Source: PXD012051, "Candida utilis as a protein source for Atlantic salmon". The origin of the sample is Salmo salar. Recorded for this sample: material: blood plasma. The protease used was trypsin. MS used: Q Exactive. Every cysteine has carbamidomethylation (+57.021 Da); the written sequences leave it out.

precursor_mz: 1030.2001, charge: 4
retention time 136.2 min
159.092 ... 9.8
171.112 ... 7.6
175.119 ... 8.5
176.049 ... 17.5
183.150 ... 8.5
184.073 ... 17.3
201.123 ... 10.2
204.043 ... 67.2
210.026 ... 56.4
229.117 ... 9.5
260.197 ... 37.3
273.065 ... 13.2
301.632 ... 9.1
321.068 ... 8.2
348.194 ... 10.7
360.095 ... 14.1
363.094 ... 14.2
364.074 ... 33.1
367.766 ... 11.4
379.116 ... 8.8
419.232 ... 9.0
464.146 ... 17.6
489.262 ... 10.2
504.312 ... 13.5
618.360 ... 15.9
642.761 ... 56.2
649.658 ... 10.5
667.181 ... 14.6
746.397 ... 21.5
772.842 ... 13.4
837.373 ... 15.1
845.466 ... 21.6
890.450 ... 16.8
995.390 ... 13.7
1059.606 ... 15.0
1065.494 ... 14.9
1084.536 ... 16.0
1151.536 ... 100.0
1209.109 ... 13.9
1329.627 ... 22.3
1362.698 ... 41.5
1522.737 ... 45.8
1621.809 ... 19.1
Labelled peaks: 260.20 [y2] | 489.26 [y4] | 746.40 [y6] | 845.47 [y7] | 1059.61 [y9] | 1362.70 [y12] | 1522.74 [y13] | 1621.81 [y14] | 890.45 [y16²⁺] | 1084.54 [y19²⁺] | 204.04 [b1] | 364.07 [b2] | 667.18 [b5] | 176.05 [a1] | 171.11 [int. VA] | 201.12 [int. DL-CO] | 229.12 [int. DL] | 363.09 [int. CSD] | 464.15 [int. CSDT]
What it could be: {"(carb)-CCSDTPPEDCERDVADLFQSAVCSSETLVEKNDLK": 0.40, "something else": 0.60}